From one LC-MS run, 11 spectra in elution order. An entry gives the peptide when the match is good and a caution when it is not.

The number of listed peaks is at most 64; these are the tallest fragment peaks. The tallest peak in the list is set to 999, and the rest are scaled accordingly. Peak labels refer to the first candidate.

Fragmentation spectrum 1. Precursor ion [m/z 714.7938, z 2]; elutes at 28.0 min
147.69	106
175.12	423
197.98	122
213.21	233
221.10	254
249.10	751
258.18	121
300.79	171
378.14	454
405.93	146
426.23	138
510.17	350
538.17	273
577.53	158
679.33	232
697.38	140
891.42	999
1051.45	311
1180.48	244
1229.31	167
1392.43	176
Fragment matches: 175.12 (y1 +R), 679.33 (y7), 891.42 (y9 +PD), 1051.45 (y10 +C(cam)), 1180.48 (y11 +E), 249.10 (b2 +(pyro)-QH), 378.14 (b3 +E), 538.17 (b4 +C(cam)), 221.10 (a2)
Best hit: (pyro)-QHEC(cam)PDSAGTSTR
ID confidence: strong, 90%
Elemental formula: C55H85N19O24S; Calculated mass: 1427.5736 Da; Mass error: -0.4 ppm; Cleavages seen: 5 of 12

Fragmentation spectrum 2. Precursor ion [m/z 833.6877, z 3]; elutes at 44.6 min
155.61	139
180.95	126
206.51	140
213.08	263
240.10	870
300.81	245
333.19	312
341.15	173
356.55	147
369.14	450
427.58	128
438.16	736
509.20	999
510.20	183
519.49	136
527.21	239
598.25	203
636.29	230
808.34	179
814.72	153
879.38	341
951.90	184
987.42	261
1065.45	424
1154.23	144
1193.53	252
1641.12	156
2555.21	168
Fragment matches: 333.19 (y3 +SAR), 636.29 (y6 +STD), 808.34 (y8 +GD), 879.38 (y9 +A), 1065.45 (y11 +GE), 1193.53 (y12 +K), 240.10 (b2 +(pyro)-QQ), 369.14 (b3 +E), 527.21 (b5 +SA), 598.25 (b6 +A), 438.16 (b4-H2O), 509.20 (b5-H2O), 341.15 (a3)
Best hit: (pyro)-QQESAAGSSGAYADKGEAGDSTDSAR
ID confidence: strong, 90%
Elemental formula: C98H151N31O46; Calculated mass: 2498.0429 Da; Mass error: -0.7 ppm; Cleavages seen: 10 of 25

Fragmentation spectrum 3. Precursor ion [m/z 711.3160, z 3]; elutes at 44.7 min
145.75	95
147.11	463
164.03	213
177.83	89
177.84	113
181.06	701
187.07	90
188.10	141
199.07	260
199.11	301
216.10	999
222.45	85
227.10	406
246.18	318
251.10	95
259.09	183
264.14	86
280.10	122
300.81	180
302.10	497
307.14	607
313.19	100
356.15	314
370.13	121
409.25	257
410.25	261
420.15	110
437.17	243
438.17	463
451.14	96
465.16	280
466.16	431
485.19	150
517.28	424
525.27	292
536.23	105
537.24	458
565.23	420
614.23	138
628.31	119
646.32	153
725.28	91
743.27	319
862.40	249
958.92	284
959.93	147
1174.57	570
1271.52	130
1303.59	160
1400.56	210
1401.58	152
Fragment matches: 147.11 (y1 +K), 307.14 (y2 +C(cam)), 517.28 (y4 +PI), 646.32 (y5 +E), 862.40 (y7 +TD), 1174.57 (y10 +PSK), 958.92 (y16(2+)), 216.10 (b2 +SQ), 628.31 (y5-H2O), 199.07 (b2-NH3), 188.10 (a2), 313.19 (internal-PSK), 356.15 (internal-PEE), 485.19 (internal-PEEE), 614.23 (internal-PEEEE), 743.27 (internal-PEEEEE)
Best hit: SQPEEEEEPSKTDEPIC(cam)K
ID confidence: strong, 90%
Elemental formula: C87H138N22O38S; Calculated mass: 2130.9263 Da; Mass error: -0.1 ppm; Cleavages seen: 7 of 17

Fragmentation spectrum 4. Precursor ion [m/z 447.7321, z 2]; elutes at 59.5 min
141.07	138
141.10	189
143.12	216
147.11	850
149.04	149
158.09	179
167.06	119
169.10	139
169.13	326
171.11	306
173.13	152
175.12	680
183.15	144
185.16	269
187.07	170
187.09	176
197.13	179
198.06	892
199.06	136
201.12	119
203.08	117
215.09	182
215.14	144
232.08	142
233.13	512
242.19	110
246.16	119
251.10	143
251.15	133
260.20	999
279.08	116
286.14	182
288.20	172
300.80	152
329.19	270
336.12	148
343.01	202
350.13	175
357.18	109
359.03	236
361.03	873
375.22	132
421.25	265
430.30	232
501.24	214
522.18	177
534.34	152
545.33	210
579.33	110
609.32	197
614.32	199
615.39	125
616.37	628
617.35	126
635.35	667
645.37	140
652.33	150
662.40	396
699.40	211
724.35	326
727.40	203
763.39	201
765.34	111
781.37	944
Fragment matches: 147.11 (y1 +K), 260.20 (y2 +L), 375.22 (y3 +D), 609.32 (y5 +YA), 724.35 (y6 +D), 781.37 (y7 +G), 171.11 (b2 +LG), 286.14 (b3 +D), 242.19 (y2-H2O), 143.12 (a2), 336.12 (internal-GDY), 350.13 (internal-DYA)
Best hit: LGDYADLK
ID confidence: very strong, 99%
Elemental formula: C40H63N9O14; Calculated mass: 893.4494 Da; Mass error: +0.2 ppm; Cleavages seen: 6 of 7

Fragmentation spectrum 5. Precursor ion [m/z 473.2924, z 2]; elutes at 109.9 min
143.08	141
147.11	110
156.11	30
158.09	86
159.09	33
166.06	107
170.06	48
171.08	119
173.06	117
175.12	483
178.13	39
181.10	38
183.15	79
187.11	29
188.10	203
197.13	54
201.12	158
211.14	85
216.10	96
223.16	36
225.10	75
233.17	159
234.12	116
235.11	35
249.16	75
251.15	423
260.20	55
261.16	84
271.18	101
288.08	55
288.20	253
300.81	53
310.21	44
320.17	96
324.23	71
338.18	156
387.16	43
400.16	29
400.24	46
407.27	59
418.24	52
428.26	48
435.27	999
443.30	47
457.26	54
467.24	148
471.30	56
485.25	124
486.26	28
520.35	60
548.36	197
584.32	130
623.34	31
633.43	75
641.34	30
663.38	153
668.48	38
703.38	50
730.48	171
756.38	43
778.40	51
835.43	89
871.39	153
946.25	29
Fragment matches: 147.11 (y1 +K), 260.20 (y2 +L), 407.27 (y3 +F), 520.35 (y4 +L), 633.43 (y5 +L), 730.48 (y6 +P), 216.10 (b2 +NT), 188.10 (a2)
Best hit: NTPLLFLK
ID confidence: strong, 90%
Elemental formula: C46H76N10O11; Calculated mass: 944.5695 Da; Mass error: +0.8 ppm; Cleavages seen: 6 of 7
Probable co-eluting peptide: LHSFVGDDIFLR, 3+, precursor 473.59. Ions: 175.12 (y1), 251.15 (b2), 288.20 (y2), 338.18 (b3), 435.27 (y3), 485.25 (b4), 548.36 (y4), 584.32 (b5), 641.34 (b6), 663.38 (y5), 835.43 (y7), 871.39 (b8)

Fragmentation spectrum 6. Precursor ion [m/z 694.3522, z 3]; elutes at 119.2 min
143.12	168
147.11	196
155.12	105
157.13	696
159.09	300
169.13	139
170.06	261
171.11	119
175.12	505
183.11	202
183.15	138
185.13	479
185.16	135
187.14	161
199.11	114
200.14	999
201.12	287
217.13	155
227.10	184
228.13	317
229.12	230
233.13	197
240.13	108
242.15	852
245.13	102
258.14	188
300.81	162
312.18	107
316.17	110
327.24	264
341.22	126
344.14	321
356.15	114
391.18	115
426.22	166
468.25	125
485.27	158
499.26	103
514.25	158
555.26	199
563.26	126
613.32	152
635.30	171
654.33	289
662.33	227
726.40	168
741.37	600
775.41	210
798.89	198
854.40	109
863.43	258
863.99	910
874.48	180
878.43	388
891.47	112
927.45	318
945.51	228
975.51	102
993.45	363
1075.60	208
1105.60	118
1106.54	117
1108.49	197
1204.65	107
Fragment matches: 175.12 (y1 +R), 312.18 (y2 +H), 426.22 (y3 +N), 555.26 (y4 +E), 654.33 (y5 +V), 741.37 (y6 +S), 878.43 (y7 +H), 993.45 (y8 +D), 1106.54 (y9 +I), 635.30 (y10(2+) +Y), 798.89 (y13(2+) +VLD), 863.43 (y14(2+) +E), 927.45 (y15(2+) +K), 228.13 (b2 +NL), 485.27 (b4 +KE), 975.51 (b8), 854.40 (y14-H2O(2+)), 468.25 (b4-NH3), 662.33 (b11-NH3(2+)), 200.14 (a2)
Best hit: NLKEVLDYIDHSVENHR
ID confidence: very strong, 99%
Elemental formula: C90H141N27O30; Calculated mass: 2080.0338 Da; Mass error: +0.5 ppm; Cleavages seen: 13 of 16

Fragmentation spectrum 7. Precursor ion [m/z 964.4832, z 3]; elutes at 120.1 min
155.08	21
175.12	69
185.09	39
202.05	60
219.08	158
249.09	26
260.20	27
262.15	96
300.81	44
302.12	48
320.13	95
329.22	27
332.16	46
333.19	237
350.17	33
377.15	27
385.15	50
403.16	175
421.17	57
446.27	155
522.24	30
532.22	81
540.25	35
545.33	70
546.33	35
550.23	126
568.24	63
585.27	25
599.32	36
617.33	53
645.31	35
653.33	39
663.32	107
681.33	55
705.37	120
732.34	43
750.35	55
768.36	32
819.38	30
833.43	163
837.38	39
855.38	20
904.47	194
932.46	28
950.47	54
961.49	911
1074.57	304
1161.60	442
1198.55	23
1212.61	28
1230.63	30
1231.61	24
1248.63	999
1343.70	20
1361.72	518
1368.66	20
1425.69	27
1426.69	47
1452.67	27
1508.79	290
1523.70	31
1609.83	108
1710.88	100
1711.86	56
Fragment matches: 260.20 (y2 +IK), 1452.67 (y13), 1523.70 (y14 +A), 329.22 (b3 +KSI), 262.15 (b5-H2O(2+)), 1508.79 (b14-H2O)
Best hit: KSIPDTYAEHLIASGLM(ox)TQEEVSDIK
ID confidence: weak, 55%
Other contenders: MSSVC(cam)C(cam)VLVLRPRLC(cam)AQAC(cam)SPRNR as its M+1 isotope, very weak, 10%

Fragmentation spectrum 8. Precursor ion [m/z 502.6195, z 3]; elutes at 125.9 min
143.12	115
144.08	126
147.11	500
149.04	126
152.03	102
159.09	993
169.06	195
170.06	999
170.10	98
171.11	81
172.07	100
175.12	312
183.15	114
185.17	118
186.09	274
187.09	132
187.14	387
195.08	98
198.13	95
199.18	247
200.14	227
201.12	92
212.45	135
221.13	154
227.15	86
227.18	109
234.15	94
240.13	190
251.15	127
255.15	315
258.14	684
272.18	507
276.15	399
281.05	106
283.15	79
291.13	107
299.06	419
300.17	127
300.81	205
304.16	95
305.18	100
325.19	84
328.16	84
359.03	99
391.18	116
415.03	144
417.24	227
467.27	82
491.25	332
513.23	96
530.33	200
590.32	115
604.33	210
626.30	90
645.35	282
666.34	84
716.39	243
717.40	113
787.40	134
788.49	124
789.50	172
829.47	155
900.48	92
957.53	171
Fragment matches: 175.12 (y1 +R), 304.16 (y2 +E), 417.24 (y3 +I), 530.33 (y4 +L), 645.35 (y5 +D), 716.39 (y6 +A), 829.47 (y7 +L), 957.53 (y8 +Q), 186.09 (b2 +GQ), 169.06 (b2-NH3)
Best hit: GQLLHQLADLIER
ID confidence: very strong, 99%
Elemental formula: C66H112N20O20; Calculated mass: 1504.8362 Da; Mass error: +0.3 ppm; Cleavages seen: 9 of 12

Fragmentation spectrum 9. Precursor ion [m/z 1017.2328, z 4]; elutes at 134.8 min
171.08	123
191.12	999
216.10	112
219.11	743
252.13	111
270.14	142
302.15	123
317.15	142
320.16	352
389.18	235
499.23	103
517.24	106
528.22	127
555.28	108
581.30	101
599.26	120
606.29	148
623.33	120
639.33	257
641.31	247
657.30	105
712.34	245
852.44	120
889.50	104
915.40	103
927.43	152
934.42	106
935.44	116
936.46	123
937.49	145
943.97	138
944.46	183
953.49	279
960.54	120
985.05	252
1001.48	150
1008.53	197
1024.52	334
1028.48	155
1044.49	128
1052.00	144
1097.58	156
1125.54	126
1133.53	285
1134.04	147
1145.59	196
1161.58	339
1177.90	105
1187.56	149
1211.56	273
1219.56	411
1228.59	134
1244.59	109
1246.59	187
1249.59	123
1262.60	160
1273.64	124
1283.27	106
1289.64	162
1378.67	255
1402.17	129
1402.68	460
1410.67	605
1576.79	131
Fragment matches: 639.33 (y5), 852.44 (y7 +NV), 953.49 (y8 +T), 1024.52 (y9 +A), 1161.58 (y10 +H), 581.30 (y10(2+)), 1289.64 (y11 +Q), 1576.79 (y14 +SSL), 943.97 (y16(2+) +FY), 1001.48 (y17(2+) +D), 1052.00 (y18(2+) +T), 1219.56 (y21(2+) +GDY), 1410.67 (y25(2+)), 1177.90 (y32(3+)), 1249.59 (y34(3+) +SQ), 1283.27 (y35(3+) +T), 219.11 (b2 +AF), 320.16 (b3 +T), 606.29 (b6 +SQA), 1246.59 (b12), 936.46 (y8-NH3), 1097.58 (y10-CH4SO), 935.44 (y16-NH3(2+)), 1187.56 (y21-CH4SO(2+)), 1378.67 (y25-CH4SO(2+)), 1402.17 (y25-NH3(2+)), 302.15 (b3-H2O), 389.18 (b4-H2O), 517.24 (b5-H2O), 1228.59 (b12-H2O), 191.12 (a2), 216.10 (internal-SQ), 252.13 (internal-PAT-H2O), 270.14 (internal-PAT), 317.15 (internal-TSQ), 555.28 (internal-PATIGD), 944.46 (y16(2+) iso1)
Best hit: AFTSQASATMHLPATIGDYTDFYSSLQHATNVGIM(ox)FR
ID confidence: strong, 90%
Elemental formula: C180H269N47O57S2; Calculated mass: 4064.9037 Da; Mass error: -0.4 ppm; Cleavages seen: 16 of 36

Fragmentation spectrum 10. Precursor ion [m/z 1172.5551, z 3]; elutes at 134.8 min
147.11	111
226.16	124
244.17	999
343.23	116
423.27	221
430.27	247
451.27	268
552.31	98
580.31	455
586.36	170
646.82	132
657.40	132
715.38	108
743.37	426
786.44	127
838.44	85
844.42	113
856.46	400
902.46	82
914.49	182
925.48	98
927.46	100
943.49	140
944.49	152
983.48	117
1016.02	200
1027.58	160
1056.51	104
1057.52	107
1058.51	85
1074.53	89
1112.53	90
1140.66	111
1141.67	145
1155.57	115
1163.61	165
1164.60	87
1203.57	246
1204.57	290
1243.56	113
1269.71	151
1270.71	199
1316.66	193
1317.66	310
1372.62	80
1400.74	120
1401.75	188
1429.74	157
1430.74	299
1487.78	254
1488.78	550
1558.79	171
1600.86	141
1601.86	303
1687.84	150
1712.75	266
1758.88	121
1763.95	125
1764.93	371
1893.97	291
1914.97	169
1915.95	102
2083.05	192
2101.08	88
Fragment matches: 147.11 (y1 +K), 983.48 (y8), 1112.53 (y9 +E), 1243.56 (y10 +M), 1372.62 (y11 +E), 1712.75 (y14 +PDQ), 927.46 (b8), 1155.57 (b10 +ID), 646.82 (b11(2+) +H), 902.46 (b16(2+))
Best hit: LPSC(cam)NLEIIDHIVGNQPDQEMESASEWYLK
ID confidence: strong, 90%
Elemental formula: C153H235N39O52S2; Calculated mass: 3514.6385 Da; Mass error: +1.4 ppm; Cleavages seen: 9 of 29

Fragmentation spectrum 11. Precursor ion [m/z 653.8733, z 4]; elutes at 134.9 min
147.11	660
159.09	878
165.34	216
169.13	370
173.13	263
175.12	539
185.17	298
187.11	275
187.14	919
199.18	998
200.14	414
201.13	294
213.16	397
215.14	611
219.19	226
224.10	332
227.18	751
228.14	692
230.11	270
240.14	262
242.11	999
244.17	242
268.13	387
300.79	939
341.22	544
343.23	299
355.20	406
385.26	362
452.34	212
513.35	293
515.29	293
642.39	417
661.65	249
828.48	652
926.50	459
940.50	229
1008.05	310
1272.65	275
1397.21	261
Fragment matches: 175.12 (y1 +R), 385.26 (y3 +PL), 513.35 (y4 +K), 642.39 (y5 +E), 828.48 (y6 +W), 1272.65 (y10), 242.11 (b3-H2O), 355.20 (b4-H2O), 341.22 (internal-IIN), 159.09 (imm W)
Best hit: GTTLIINLSSVLKDETVWEKPLR
ID confidence: strong, 90%
Elemental formula: C118H198N30O36; Calculated mass: 2611.4585 Da; Mass error: +2.1 ppm; Cleavages seen: 6 of 22

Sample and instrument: Origin (species): Rattus norvegicus. Sample conditions: strain: Sprague-Dawley; material: liver; treatment: none (standard diet alone); dose: 0 mg/kg body weight; medium: standard diet; time: 12 weeks. Proteins were cut into peptides with trypsin. Mass spectrometer: Q Exactive. Fragmentation method: HCD.